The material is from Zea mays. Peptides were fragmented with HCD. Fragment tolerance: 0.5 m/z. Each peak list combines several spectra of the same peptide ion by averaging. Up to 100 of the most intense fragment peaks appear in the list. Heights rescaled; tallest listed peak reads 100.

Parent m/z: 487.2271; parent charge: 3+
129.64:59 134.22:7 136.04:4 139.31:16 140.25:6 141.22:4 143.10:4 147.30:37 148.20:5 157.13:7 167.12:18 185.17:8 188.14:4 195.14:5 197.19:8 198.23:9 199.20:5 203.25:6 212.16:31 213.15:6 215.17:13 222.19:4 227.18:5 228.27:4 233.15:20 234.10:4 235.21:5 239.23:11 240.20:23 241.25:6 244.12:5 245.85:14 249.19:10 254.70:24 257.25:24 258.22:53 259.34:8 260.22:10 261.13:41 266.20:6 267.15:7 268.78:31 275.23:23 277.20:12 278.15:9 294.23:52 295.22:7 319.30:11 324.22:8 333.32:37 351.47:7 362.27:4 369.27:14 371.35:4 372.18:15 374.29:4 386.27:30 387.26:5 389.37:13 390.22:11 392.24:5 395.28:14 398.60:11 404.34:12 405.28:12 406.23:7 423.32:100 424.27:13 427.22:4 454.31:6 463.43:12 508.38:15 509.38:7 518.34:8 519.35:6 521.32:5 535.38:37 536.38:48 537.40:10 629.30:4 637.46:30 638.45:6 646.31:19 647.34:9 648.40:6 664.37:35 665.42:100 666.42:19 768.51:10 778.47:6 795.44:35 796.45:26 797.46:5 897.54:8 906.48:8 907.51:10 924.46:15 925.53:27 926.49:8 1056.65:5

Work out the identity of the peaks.
147.30 y1 | 212.16 b3++ | 257.25 y2-H2O | 258.22 y2-NH3 | 266.20 a2 | 268.78 b4++ | 275.23 y2 | 277.20 b2-NH3 | 294.23 b2 | 386.27 y3-H2O | 389.37 y6-H2O++ | 395.28 a3 | 398.60 y6++ or b6++ | 404.34 y3 | 423.32 b3 | 424.27 b3 isotope | 463.43 b7++ | 508.38 a4 | 535.38 y4 | 536.38 b4 | 537.40 b4 isotope | 664.37 y5 | 665.42 b5 | 666.42 b5 isotope | 795.44 y6 | 906.48 y7-H2O | 907.51 b7-H2O or y7-NH3 | 924.46 y7 | 925.53 b7 | 926.49 b7 isotope | 1056.65 b8

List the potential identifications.
RHELEMEMEQK (very strong, 99%)

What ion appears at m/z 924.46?
The peak at m/z 924.46 belongs to y7, i.e. the last 7 residues (EMEMEQK), charge 1+.